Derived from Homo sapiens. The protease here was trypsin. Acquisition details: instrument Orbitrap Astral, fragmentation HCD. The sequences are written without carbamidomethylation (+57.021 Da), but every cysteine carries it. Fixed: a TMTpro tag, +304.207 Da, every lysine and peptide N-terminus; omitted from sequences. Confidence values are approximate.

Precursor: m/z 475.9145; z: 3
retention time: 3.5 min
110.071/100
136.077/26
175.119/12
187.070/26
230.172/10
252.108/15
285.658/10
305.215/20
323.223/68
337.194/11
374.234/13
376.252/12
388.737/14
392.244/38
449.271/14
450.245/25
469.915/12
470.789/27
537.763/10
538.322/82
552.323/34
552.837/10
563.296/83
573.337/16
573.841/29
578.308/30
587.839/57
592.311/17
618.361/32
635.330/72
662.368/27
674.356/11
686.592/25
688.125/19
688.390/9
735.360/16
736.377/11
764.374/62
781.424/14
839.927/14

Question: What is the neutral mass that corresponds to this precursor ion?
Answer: M = (m/z − 1.00728) × 3 = 1424.722 Da.

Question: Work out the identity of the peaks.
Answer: {"y5": 563.296, "b4": 635.330, "b5": 764.374, "b1": 392.244, "b3": 578.308, "y6": 662.368, "whole tag": 305.215, "b2": 449.271, "y1": 175.119, "p-H2O³⁺": 469.915, "a5": 736.377}

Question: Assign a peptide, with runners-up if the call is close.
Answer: SGEGEVSGLMR - 99%